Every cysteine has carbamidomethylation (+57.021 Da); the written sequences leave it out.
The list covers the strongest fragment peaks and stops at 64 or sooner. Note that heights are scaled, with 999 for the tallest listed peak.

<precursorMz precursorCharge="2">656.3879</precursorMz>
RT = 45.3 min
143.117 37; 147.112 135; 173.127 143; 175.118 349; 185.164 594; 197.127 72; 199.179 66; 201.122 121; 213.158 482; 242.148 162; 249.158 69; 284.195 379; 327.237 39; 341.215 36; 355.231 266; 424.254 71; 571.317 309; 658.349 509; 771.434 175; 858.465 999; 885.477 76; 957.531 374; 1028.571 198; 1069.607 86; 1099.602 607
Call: VIAAVSISGPIER
Estimated probability: 0.99
Elemental formula: C58H102N16O18
Matched intensity: 90%
Backbone bonds with an ion: 8 of 12
Measured neutral mass: 1310.761 Da
Residues whose order the peaks leave open: V1-I2, G9-E12
Marked peaks: 173.127 is int(SI-CO), 175.118 is y1+, 185.164 is a2+, 201.122 is int(SI), 213.158 is b2+, 242.148 is int(AAV), 284.195 is b3+, 327.237 is a4+, 355.231 is b4+, 571.317 is y5+, 658.349 is y6+, 771.434 is y7+, 858.465 is y8+, 957.531 is y9+, 1028.571 is y10+, 1099.602 is y11+

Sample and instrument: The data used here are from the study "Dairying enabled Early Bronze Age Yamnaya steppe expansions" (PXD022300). Recorded for this sample: organism: Homo sapiens; material: dental calculus (ancient). Cleavage enzyme: trypsin. Which instrument? Q Exactive HF.